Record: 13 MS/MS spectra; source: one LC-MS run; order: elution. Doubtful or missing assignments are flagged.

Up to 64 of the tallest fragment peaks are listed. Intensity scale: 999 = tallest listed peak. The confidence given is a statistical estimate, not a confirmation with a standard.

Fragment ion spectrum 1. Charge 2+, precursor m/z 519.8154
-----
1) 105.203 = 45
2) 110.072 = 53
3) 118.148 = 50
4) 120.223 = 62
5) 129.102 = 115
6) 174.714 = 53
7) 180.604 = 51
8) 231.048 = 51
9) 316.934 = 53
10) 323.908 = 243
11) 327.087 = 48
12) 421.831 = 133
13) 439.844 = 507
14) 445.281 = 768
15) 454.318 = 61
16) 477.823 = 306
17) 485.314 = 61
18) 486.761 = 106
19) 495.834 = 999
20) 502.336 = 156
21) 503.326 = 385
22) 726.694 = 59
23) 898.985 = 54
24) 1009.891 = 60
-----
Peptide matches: unknown

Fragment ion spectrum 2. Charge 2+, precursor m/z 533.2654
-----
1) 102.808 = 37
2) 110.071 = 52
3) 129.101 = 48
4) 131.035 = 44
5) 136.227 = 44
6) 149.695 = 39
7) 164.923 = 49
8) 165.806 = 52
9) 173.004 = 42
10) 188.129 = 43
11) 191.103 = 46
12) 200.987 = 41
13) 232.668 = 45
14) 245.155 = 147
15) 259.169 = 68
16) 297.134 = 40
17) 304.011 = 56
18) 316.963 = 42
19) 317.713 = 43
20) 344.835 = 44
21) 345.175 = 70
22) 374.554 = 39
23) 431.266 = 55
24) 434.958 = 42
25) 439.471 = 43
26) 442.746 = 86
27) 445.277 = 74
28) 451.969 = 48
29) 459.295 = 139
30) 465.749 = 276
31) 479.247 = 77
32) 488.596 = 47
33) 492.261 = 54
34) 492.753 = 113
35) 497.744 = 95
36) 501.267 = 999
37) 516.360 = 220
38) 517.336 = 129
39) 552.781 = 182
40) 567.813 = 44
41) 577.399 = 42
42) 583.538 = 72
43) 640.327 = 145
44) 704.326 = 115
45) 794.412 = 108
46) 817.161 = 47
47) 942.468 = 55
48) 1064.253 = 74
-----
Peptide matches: unknown

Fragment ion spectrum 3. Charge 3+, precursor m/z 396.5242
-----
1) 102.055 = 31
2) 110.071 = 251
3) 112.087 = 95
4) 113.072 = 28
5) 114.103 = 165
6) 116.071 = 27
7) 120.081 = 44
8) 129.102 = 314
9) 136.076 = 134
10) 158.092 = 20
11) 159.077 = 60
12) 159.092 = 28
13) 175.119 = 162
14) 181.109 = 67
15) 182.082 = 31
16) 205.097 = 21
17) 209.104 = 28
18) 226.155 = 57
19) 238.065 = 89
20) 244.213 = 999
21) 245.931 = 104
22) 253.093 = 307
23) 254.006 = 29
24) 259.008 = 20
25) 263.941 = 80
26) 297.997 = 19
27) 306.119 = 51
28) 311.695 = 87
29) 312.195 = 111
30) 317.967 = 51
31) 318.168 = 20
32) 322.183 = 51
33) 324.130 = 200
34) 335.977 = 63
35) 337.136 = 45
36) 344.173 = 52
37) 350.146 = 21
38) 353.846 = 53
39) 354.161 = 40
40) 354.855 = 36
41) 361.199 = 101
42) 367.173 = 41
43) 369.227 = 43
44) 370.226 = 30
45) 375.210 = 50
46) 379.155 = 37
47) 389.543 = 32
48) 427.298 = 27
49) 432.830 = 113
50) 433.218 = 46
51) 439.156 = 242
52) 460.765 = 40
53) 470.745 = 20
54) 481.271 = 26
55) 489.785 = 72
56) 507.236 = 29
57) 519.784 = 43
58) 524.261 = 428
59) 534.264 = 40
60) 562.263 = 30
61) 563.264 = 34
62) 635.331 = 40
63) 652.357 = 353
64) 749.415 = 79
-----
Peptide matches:
1. DAHDPKYWR 0.98
Ion assignments: 175.12 y1 +R, 361.20 y2 +W, 524.26 y3 +Y, 652.36 y4 +K, 749.42 y5 +P, 375.21 y5(2+), 324.13 b3 +DAH, 439.16 b4 +D, 507.24 b8(2+), 158.09 y1-17, 344.17 y2-17, 635.33 y4-17, 318.17 y4-17(2+), 306.12 b3-18, 159.08 a2, 350.15 int(HDP), 110.07 immonium H, 112.09 immonium R-17, 136.08 immonium Y, 159.09 immonium W

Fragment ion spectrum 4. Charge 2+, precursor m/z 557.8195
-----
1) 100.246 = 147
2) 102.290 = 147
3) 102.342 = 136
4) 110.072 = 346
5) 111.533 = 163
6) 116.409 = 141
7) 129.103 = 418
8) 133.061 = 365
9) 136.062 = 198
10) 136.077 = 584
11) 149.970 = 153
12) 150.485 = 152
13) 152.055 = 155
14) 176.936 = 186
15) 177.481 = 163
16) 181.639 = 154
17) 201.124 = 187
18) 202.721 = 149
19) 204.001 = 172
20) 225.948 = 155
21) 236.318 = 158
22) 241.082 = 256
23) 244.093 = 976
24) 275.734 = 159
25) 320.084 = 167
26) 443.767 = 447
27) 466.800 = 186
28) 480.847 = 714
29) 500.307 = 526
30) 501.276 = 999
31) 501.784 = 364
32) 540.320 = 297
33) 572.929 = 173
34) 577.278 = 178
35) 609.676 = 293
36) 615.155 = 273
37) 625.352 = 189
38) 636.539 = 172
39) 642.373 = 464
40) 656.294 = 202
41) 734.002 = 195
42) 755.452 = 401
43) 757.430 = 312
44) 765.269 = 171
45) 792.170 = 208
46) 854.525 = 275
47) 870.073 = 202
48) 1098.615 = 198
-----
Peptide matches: no peptide assigned

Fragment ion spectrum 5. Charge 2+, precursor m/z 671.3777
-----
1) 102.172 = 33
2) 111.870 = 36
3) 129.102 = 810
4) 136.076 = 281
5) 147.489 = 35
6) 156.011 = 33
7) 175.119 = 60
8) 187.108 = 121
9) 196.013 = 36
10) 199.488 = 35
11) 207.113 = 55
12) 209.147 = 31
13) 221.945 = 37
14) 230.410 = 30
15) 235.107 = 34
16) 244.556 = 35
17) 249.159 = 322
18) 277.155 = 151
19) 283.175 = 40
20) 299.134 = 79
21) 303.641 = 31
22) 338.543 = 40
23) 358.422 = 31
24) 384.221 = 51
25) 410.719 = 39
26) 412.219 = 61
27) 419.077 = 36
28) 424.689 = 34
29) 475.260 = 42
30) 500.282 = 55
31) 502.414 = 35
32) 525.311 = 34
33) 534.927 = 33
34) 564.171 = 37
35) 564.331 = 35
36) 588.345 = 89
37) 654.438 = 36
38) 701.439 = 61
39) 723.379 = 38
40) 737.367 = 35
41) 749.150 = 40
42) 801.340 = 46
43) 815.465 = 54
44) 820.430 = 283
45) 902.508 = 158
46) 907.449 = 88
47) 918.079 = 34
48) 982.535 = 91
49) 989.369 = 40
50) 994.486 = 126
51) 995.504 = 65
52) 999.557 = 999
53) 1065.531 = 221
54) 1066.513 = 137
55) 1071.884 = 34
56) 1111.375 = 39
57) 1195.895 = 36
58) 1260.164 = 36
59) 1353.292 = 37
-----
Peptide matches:
1. DVKPSNILVNSR 0.99
Ion assignments: 175.12 y1 +R, 475.26 y4 +VNS, 588.35 y5 +L, 701.44 y6 +I, 815.47 y7 +N, 902.51 y8 +S, 999.56 y9 +P, 500.28 y9(2+), 564.33 y10(2+) +K, 982.54 y9-17, 187.11 a2, 299.13 int(PSN), 412.22 int(PSNI)

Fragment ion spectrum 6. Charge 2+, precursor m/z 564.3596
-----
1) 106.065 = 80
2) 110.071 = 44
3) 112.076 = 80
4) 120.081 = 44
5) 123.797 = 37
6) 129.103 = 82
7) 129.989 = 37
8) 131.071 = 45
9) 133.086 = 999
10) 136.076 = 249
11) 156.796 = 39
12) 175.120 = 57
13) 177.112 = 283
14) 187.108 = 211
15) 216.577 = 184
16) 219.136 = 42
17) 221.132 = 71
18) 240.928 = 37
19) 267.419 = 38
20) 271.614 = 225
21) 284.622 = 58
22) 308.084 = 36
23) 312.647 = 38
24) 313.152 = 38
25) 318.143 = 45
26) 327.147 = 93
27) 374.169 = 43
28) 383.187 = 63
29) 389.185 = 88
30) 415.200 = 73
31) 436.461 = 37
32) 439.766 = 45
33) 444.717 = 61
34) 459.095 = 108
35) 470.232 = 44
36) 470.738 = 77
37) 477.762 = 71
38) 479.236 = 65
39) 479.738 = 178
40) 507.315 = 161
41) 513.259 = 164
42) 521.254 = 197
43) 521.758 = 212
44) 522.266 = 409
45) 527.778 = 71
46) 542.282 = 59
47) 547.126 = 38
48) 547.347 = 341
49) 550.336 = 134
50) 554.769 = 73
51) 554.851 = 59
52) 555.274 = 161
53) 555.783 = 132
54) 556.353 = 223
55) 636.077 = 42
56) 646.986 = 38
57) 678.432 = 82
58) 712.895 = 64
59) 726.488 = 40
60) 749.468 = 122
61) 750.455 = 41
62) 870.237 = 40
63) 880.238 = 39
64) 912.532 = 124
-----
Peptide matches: unknown

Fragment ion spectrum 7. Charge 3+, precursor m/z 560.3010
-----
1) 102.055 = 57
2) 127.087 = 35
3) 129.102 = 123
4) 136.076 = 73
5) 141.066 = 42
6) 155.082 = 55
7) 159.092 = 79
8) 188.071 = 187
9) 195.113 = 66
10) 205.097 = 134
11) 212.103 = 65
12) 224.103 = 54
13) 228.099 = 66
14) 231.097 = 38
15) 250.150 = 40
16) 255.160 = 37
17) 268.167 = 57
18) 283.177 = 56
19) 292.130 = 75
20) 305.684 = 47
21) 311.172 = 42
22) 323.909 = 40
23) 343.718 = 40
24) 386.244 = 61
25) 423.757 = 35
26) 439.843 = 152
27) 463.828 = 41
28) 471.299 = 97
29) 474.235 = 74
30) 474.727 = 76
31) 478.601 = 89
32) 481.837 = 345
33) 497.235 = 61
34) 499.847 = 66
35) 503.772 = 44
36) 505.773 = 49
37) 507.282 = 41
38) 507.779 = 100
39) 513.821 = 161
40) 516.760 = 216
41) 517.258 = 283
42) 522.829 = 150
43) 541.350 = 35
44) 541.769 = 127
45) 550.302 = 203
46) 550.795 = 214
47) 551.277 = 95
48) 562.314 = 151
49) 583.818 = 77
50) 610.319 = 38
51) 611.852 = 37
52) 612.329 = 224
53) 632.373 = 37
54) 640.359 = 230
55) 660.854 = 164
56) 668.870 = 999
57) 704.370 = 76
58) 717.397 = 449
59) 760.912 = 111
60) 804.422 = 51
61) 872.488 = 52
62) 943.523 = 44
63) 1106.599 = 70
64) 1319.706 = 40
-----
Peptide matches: none found

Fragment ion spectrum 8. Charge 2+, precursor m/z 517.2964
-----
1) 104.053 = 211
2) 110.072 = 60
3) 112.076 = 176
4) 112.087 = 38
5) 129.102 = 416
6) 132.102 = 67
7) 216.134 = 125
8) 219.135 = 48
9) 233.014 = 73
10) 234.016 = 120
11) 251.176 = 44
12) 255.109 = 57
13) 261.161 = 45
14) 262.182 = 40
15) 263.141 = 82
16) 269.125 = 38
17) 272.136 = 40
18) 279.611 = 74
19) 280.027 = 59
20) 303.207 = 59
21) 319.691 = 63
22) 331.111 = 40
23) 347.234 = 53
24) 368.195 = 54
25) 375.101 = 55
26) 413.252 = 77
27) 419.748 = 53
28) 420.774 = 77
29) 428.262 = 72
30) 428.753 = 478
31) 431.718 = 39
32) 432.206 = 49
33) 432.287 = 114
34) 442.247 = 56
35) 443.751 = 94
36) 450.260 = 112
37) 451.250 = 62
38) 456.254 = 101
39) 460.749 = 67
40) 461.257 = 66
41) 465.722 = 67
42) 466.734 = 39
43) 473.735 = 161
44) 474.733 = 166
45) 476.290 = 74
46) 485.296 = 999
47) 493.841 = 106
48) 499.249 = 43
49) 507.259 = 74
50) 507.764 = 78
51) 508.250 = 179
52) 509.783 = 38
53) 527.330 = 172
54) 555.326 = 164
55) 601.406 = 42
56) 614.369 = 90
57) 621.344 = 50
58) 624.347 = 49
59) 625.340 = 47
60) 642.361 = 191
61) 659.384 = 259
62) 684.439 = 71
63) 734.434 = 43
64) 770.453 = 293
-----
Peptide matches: unknown

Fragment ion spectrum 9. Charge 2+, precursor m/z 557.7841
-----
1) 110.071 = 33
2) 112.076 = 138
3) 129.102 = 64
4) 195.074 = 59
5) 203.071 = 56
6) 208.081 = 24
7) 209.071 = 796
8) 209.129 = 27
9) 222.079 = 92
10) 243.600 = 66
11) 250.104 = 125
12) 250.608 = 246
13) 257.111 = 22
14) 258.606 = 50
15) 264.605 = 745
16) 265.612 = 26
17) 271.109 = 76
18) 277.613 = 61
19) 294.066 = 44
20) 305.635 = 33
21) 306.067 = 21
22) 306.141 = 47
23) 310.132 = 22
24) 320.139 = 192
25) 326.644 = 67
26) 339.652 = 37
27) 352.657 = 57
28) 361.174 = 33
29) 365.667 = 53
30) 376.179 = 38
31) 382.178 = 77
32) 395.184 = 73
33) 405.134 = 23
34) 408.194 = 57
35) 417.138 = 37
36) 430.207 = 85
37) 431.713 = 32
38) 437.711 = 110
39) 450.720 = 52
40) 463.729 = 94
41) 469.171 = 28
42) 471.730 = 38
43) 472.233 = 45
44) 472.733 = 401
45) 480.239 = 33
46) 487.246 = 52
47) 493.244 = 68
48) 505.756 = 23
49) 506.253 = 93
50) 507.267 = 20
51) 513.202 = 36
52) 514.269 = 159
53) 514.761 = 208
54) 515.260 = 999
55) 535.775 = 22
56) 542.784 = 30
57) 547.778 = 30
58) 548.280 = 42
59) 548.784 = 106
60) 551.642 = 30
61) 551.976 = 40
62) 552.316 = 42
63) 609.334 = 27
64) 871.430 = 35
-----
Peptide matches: unknown

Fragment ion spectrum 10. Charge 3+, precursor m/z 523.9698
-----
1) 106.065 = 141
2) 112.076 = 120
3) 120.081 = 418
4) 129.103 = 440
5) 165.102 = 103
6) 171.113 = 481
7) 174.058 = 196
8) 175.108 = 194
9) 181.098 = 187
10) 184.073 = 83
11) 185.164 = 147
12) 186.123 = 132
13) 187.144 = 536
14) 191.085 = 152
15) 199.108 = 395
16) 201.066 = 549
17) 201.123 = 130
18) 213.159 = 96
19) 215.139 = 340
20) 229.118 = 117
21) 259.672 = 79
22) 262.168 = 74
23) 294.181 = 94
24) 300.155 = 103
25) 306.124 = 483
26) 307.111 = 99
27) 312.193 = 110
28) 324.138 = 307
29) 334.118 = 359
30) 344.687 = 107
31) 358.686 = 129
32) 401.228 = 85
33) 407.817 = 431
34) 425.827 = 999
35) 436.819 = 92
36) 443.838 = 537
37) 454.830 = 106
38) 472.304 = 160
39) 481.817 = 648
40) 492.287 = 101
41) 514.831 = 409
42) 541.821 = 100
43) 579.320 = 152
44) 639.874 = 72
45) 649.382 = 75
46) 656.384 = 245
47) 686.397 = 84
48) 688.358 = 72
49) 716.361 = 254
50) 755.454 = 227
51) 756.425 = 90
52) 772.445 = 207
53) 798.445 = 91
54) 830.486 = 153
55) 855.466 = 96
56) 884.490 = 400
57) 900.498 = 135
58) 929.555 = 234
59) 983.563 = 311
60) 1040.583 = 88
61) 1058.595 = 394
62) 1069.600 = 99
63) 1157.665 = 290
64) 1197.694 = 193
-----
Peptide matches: unidentified

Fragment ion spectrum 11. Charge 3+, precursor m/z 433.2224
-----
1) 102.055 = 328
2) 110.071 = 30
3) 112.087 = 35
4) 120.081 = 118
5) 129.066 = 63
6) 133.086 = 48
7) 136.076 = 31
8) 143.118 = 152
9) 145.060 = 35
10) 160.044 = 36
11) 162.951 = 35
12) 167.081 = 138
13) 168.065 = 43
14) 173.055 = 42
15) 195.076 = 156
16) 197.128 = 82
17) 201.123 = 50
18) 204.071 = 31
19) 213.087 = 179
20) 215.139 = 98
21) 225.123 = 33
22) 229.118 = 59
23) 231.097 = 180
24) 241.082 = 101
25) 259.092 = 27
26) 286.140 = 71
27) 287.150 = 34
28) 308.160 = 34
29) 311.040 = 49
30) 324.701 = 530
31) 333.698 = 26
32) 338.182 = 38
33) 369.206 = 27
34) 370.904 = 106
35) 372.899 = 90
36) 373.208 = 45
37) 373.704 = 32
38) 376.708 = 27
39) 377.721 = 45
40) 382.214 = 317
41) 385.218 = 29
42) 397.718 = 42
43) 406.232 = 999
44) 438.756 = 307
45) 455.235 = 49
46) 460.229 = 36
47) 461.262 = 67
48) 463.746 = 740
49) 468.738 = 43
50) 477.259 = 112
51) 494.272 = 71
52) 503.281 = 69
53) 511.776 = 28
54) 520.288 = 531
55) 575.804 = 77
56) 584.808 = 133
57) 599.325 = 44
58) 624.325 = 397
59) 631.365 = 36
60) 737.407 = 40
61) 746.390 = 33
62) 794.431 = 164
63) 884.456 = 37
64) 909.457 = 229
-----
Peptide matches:
1. EELDGLFRRY 0.98
Ion assignments: 338.18 y2 +RY, 377.72 y5(2+) +LFR, 406.23 y6(2+) +G, 463.75 y7(2+) +D, 520.29 y8(2+) +L, 584.81 y9(2+) +E, 259.09 b2 +EE, 477.26 y3-17, 624.33 y4-17, 737.41 y5-17, 369.21 y5-17(2+), 794.43 y6-17, 397.72 y6-17(2+), 909.46 y7-17, 455.24 y7-17(2+), 511.78 y8-17(2+), 575.80 y9-18(2+), 241.08 b2-18, 102.06 a1, 231.10 a2, 145.06 int(DG-28), 173.06 int(DG), 201.12 int(LD-28), 229.12 int(LD), 286.14 int(LDG), 112.09 immonium R-17, 120.08 immonium F, 136.08 immonium Y

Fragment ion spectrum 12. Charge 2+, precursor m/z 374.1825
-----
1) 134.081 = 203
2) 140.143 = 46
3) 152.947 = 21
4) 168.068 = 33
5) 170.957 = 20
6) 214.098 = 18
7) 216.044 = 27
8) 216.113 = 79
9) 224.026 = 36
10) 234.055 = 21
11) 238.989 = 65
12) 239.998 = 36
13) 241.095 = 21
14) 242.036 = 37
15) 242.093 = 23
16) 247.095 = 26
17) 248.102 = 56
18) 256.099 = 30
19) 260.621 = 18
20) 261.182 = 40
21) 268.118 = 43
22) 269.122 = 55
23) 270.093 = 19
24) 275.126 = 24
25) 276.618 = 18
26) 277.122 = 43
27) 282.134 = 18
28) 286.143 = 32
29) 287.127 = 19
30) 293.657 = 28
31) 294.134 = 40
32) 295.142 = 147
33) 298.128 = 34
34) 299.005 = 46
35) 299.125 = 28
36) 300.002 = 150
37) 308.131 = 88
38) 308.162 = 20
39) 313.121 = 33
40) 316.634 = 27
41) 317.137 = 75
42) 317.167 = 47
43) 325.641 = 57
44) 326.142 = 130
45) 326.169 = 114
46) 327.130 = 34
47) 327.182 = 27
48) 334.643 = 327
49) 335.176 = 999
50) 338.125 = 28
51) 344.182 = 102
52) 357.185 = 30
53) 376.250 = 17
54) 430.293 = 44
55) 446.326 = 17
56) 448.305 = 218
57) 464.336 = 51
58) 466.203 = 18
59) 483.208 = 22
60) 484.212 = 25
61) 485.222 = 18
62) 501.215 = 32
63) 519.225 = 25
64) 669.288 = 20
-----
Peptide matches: no reliable match

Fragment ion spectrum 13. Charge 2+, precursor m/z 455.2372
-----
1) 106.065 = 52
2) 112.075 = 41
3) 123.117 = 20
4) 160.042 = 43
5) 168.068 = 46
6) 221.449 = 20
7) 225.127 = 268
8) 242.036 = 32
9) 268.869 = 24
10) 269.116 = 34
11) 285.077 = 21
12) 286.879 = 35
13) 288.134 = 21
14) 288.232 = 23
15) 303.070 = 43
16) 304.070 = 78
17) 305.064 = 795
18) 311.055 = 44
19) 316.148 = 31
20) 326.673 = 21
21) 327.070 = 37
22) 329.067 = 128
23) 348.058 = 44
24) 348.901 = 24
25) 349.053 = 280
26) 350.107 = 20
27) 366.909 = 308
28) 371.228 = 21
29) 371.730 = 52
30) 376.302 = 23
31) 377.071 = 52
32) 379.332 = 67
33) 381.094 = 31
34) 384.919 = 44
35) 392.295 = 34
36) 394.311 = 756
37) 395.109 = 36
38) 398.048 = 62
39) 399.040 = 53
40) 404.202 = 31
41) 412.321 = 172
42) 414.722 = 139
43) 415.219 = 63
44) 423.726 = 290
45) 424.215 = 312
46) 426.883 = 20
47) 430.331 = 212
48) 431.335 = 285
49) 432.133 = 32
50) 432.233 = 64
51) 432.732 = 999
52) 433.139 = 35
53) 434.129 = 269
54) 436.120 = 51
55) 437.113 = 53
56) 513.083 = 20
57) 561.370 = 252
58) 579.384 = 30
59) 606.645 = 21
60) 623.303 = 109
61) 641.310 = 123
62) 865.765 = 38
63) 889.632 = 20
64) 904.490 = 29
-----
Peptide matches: no reliable match

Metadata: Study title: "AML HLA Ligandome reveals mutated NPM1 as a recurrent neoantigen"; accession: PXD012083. The material is from Homo sapiens. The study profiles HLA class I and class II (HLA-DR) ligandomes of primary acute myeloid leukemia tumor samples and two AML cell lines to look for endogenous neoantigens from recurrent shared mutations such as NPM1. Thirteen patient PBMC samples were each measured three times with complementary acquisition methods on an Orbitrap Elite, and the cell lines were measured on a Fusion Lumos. Recorded for this sample: material: peripheral blood mononuclear cells; clinical group: acute myeloid leukemia; extract: HLA-bound peptides (immunoprecipitation). Take into account that no protease digestion was applied to these peptides. Peptide fragmentation: HCD.